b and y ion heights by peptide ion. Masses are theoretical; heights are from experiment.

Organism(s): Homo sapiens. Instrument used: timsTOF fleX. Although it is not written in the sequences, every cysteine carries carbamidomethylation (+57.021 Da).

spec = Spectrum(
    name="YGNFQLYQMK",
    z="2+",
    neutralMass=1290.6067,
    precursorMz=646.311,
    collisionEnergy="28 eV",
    masses=[335.135,406.212,482.203,569.275,610.262,682.359,723.346,810.418,886.409,957.486,1014.468,1071.529,1128.551,1145.508],
    heights=[580,999,410,553,80,401,874,945,205,651,187,571,490,660],
    assignment=["b3","y3","b4","y4","b5","y5","b6","y6","b7","y7","b8","y8","y9","b9"]
)

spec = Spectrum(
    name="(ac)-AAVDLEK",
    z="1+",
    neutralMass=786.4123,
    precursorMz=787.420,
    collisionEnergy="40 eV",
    masses=[276.155,284.160,389.239,399.187,504.266,512.271,603.335,641.314,674.372],
    heights=[275,286,999,724,668,876,471,264,152],
    assignment=["y2","b3","y3","b4","y4","b5","y5","b6","y6"]
)

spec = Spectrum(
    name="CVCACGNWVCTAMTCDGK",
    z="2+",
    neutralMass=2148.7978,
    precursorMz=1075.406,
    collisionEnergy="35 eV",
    masses=[420.137,479.192,580.240,711.280,1043.396,1107.417],
    heights=[845,973,653,679,999,628],
    assignment=["b3","y4","y5","y6","y9","b9"]
)

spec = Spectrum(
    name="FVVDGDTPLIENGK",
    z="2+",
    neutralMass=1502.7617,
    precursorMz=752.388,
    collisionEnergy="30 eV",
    masses=[247.144,447.220,461.239,518.261,633.288,734.336,770.441,871.488,1043.537,1057.556,1158.564,1257.632],
    heights=[318,548,575,681,407,433,999,469,495,442,477,778],
    assignment=["b2","y4","b4","b5","b6","b7","y7","y8","y10","b10","y11","y12"]
)

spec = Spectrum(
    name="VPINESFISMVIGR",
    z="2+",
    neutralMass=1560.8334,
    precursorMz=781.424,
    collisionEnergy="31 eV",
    masses=[424.255,444.293,553.298,575.333,640.330,662.365,775.449,787.398,900.483,922.518,1009.550,1138.593,1252.635],
    heights=[706,456,739,250,380,543,576,304,652,630,977,510,999],
    assignment=["b4","y4","b5","y5","b6","y6","y7","b7","b8","y8","y9","y10","y11"]
)

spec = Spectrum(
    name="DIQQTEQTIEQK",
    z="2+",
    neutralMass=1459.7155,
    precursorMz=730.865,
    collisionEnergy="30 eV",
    masses=[275.171,357.177,404.214,485.235,586.283,618.346,715.326,746.404,843.384,875.447,976.495,1057.516,1104.553,1186.559,1232.612,1314.617,1345.696],
    heights=[999,504,628,457,380,514,514,695,504,771,638,400,685,419,533,209,86],
    assignment=["y2","b3","y3","b4","b5","y5","b6","y6","b7","y7","y8","b9","y9","b10","y10","b11","y11"]
)

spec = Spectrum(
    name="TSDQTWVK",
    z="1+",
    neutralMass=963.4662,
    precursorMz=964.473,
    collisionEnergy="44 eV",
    masses=[533.220,533.308,661.367,719.299,818.368,863.426],
    heights=[775,999,741,965,528,236],
    assignment=["b5","y4","y5","b6","b7","y7"]
)

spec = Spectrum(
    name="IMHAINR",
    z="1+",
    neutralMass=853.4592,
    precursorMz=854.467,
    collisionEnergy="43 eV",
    masses=[382.191,453.228,473.283,566.312,680.355,741.382],
    heights=[661,999,788,985,718,127],
    assignment=["b3","b4","y4","b5","b6","y6"]
)

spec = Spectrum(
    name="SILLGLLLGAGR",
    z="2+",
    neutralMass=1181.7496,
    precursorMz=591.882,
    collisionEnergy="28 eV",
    masses=[303.178,314.207,360.199,427.292,473.283,484.313,586.367,597.397,699.451,710.481,756.473,823.565,869.557,880.587,982.641],
    heights=[286,445,738,401,407,522,477,477,95,363,999,477,974,318,293],
    assignment=["y3","b3","y4","b4","y5","b5","y6","b6","y7","b7","y8","b8","y9","b9","y10"]
)

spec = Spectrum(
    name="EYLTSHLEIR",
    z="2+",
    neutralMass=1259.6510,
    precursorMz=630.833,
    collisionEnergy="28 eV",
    masses=[293.113,507.245,731.336,855.468,968.552,973.463,1086.547],
    heights=[999,842,698,831,927,674,457],
    assignment=["b2","b4","b6","y7","y8","b8","b9"]
)

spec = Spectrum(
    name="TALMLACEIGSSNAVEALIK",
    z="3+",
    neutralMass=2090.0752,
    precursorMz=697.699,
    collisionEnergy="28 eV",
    masses=[286.176,287.184,373.281,417.217,429.258,444.318,472.774,530.301,573.361,601.338,665.864,672.429,743.466,745.880,761.368,857.509,890.411,903.460,944.541,1003.495,1031.573,1060.517,1088.595,1201.679],
    heights=[517,410,366,642,294,517,776,544,437,723,616,633,187,437,214,392,384,562,303,999,562,437,616,562],
    assignment=["b3","y5++","y3","b4","y8++","y4","y9++","b5","y5","b6","y13++","y6","y7","y14++","b7","y8","b8","y17++","y9","b9","y10","b10","y11","y12"]
)

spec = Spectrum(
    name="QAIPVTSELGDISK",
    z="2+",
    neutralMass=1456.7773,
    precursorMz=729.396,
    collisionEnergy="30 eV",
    masses=[313.187,697.388,761.404,848.436,939.515,949.484,1145.605],
    heights=[215,870,999,569,311,215,204],
    assignment=["b3","b7","y7","y8","b9","y9","y11"]
)

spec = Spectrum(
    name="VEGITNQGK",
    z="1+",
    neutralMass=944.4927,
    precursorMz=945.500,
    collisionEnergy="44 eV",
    masses=[399.224,446.236,547.283,614.314,660.367,717.389,742.373,799.394,846.432],
    heights=[999,306,958,612,560,673,449,224,938],
    assignment=["b4","y4","y5","b6","y6","y7","b7","b8","y8"]
)